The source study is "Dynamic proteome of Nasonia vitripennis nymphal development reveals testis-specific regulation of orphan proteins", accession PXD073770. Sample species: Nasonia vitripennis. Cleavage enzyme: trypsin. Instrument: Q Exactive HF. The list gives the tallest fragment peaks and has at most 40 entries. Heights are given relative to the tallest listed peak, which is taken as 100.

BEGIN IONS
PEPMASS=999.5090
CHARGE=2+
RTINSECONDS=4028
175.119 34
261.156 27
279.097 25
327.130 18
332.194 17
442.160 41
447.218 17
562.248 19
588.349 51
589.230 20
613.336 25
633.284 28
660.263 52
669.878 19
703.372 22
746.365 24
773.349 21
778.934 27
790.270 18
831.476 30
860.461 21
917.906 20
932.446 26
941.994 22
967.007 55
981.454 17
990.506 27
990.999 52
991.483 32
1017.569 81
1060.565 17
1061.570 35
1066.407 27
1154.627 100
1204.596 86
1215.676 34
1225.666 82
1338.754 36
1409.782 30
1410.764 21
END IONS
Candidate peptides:
1. DYYFALAHSVKDNLVSR | 99%
Mass error: +1.4 ppm
Protein's organism: Nasonia vitripennis
Peaks accounted for: 175.119 = y1, 279.097 = b2, 442.160 = b3, 588.349 = y5, 589.230 = b4, 613.336 = y11 2+, 660.263 = b5, 669.878 = y12 2+, 703.372 = y6, 773.349 = b6, 778.934 = y14 2+, 831.476 = y7, 860.461 = y15 2+, 941.994 = y16 2+, 981.454 = b8, 990.506 = parent-H2O 2+, 990.999 = parent-NH3 2+, 1017.569 = y9, 1154.627 = y10, 1225.666 = y11, 1338.754 = y12, 1409.782 = y13
Further peaks fit a co-eluting peptide: YPGGDC[Carbamidomethyl]TSDIWLADDAKN/2 at m/z 999.43, with 261.156 = y2, 332.194 = y3, 447.218 = y4, 562.248 = y5, 633.284 = y6, 746.365 = y7, 932.446 = y8, 1066.407 = b10